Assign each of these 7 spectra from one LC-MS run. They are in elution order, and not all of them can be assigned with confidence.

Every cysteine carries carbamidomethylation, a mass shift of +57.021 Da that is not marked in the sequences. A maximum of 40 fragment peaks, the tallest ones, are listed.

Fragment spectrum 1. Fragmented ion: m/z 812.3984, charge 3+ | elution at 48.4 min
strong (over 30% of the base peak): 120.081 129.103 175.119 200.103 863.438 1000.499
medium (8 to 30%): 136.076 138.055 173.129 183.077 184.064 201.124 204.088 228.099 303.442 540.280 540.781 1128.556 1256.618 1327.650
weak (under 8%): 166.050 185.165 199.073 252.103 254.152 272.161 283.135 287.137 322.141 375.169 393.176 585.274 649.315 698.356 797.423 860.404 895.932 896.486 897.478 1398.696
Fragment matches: 175.12 (y1 +R) | 863.44 (y8) | 1000.50 (y9 +H) | 1128.56 (y10 +Q) | 1256.62 (y11 +Q) | 1327.65 (y12 +A) | 1398.70 (y13 +A) | 860.40 (y16^2 +ASY) | 895.93 (y17^2 +A) | 200.10 (b2 +AQ) | 287.14 (b3 +S) | 183.08 (b2-17) | 698.36 (b8-18) | 173.13 (internal SL-28) | 201.12 (internal SL) | 254.15 (internal ASL-18) | 272.16 (internal ASL) | 322.14 (internal ASY) | 393.18 (internal AASY) | 136.08 (imm(Y))
Peptide call: AQSSASLAASYAAQQHPQAAASYR
Certainty: highly likely
Molecular formula: C103H159N33O36 | Calculated mass: 2434.1625 Da | Precursor mass error: +4.4 ppm

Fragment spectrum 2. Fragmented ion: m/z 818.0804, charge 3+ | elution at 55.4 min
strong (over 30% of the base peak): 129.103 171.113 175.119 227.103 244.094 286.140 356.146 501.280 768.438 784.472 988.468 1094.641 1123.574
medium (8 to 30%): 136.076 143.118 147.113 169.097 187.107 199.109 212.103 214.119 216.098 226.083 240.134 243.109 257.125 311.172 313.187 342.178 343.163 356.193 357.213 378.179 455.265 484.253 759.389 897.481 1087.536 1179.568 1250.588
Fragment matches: 175.12 (y1 +R) | 501.28 (y5) | 768.44 (y8 +PAV) | 897.48 (y9 +E) | 1123.57 (y11 +PE) | 313.19 (b3 +VVN) | 455.27 (b5 +AA) | 484.25 (y5-17) | 216.10 (internal ASG) | 257.13 (internal NAA) | 356.15 (internal EPE) | 356.19 (internal VNAA) | 357.21 (internal AIAT)
Peptide call: VVNAAIATASSASGEPEEPAVPSAAR
Certainty: highly likely
Molecular formula: C103H170N30O39 | Calculated mass: 2451.2241 Da | Precursor mass error: -1.9 ppm
Further peaks fit a co-eluting peptide: LGDVYVNDAFGTAHR [z=2] - 171.11 (b2) | 286.14 (b3) | 759.39 (y7) | 988.47 (y9) | 1087.54 (y10) | 1250.59 (y11)

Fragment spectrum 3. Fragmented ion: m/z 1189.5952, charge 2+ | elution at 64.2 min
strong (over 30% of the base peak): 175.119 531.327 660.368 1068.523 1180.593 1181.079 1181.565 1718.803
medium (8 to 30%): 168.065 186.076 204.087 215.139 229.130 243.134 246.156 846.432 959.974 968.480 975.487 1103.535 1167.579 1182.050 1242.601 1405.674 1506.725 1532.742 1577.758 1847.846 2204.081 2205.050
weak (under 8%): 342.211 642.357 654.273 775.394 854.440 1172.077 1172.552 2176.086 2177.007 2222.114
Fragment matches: 175.12 (y1 +R) | 246.16 (y2 +A) | 531.33 (y5 +ATL) | 660.37 (y6 +E) | 775.39 (y7 +D) | 846.43 (y8 +A) | 1103.54 (y10 +QE) | 854.44 (y15^2) | 968.48 (y17^2 +NN) | 1068.52 (y19^2 +AE) | 243.13 (b2 +LE) | 1532.74 (b13) | 1718.80 (b15 +AD) | 1847.85 (b16 +E) | 229.13 (y2-17) | 342.21 (y3-17) | 642.36 (y6-18) | 1242.60 (y11-17) | 1405.67 (y12-17) | 1506.73 (y13-17) | 1577.76 (y14-17) | 959.97 (y17-17^2) | 654.27 (b6-17) | 215.14 (a2) | 1181.08 (p-17^2)
Peptide call: LEAENNLATYRQEADEATLAR
Certainty: almost certain
Molecular formula: C99H160N30O38 | Calculated mass: 2377.1510 Da | Precursor mass error: +10.5 ppm

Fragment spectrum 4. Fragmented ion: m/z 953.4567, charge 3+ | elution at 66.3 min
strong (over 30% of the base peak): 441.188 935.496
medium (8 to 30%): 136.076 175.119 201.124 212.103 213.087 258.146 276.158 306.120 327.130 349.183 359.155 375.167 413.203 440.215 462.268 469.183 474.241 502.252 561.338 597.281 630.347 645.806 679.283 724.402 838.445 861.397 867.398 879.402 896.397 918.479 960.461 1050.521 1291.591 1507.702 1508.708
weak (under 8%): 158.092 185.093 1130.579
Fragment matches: 276.16 (y2 +EK) | 502.25 (y4 +PE) | 630.35 (y5 +K) | 960.46 (y8 +SQD) | 1130.58 (y10 +GL) | 258.15 (y2-18) | 679.28 (b6-17) | 879.40 (b8-17) | 1291.59 (b12-17) | 645.81 (b12-18^2) | 158.09 (a2)
Peptide call: QGFPHEISPISDMTSTGLSQDKPEEK
Certainty: about even

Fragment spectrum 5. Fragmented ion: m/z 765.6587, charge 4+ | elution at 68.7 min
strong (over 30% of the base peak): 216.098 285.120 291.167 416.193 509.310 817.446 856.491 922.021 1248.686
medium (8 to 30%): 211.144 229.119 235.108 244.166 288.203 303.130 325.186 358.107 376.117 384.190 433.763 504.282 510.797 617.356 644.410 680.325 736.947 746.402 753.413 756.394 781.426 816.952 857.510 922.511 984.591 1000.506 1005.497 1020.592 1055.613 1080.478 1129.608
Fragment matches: 244.17 (y2 +PK) | 509.31 (y5 +PPA) | 1020.59 (y10) | 510.80 (y10^2) | 1248.69 (y12 +PM) | 781.43 (y16^2) | 816.95 (y17^2 +A) | 922.02 (y19^2 +PL) | 1129.61 (y23^2) | 753.41 (y23^3) | 216.10 (b2 +SQ) | 303.13 (b3 +S) | 285.12 (b3-18) | 384.19 (b4-18) | 211.14 (internal PL) | 229.12 (internal DI) | 325.19 (internal NPL) | 416.19 (internal PGFN)
Peptide call: SQSVDITAPGFNPLAGAGKPMPQASKPPAPK
Certainty: highly likely
Molecular formula: C136H219N37O41S | Calculated mass: 3058.5910 Da | Precursor mass error: +4.8 ppm

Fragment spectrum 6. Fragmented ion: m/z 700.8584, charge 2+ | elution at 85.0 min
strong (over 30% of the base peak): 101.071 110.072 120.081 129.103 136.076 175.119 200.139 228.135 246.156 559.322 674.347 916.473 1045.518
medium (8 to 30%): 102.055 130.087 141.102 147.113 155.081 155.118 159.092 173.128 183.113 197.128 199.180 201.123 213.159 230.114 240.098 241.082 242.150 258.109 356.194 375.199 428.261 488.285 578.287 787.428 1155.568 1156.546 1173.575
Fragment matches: 175.12 (y1 +R) | 246.16 (y2 +A) | 375.20 (y3 +E) | 488.29 (y4 +L) | 559.32 (y5 +A) | 674.35 (y6 +D) | 787.43 (y7 +I) | 916.47 (y8 +E) | 1045.52 (y9 +E) | 1173.58 (y10 +Q) | 228.14 (b2 +NL) | 356.19 (b3 +Q) | 1155.57 (b10) | 1156.55 (y10-17) | 578.29 (y10-18^2) | 200.14 (a2) | 230.11 (internal QE-28) | 240.10 (internal QE-18) | 242.15 (internal LQ) | 258.11 (internal QE) | 101.07 (imm(Q)) | 102.06 (imm(E))
Peptide call: NLQEEIDALEAR
Certainty: almost certain
Molecular formula: C58H97N17O23 | Calculated mass: 1399.6943 Da | Precursor mass error: +5.7 ppm

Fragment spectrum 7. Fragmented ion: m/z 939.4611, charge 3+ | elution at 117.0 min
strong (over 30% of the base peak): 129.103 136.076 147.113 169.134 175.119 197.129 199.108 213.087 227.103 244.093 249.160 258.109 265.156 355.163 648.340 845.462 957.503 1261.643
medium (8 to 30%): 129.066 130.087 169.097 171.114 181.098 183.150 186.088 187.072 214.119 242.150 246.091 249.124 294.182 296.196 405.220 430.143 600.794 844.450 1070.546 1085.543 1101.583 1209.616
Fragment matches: 175.12 (y1 +R) | 1261.64 (y11) | 957.50 (b9) | 600.79 (b12^2 +GEG)
Peptide call: RLSLETEGAGEGAAAAAPELSALEEAFR
Certainty: about even

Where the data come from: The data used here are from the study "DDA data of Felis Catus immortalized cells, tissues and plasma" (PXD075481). Sample organism: Felis catus. Sample conditions: material: brain tissue; health: healthy. For digestion, trypsin was used. Mass spectrometer Q Exactive HF, fragmentation HCD.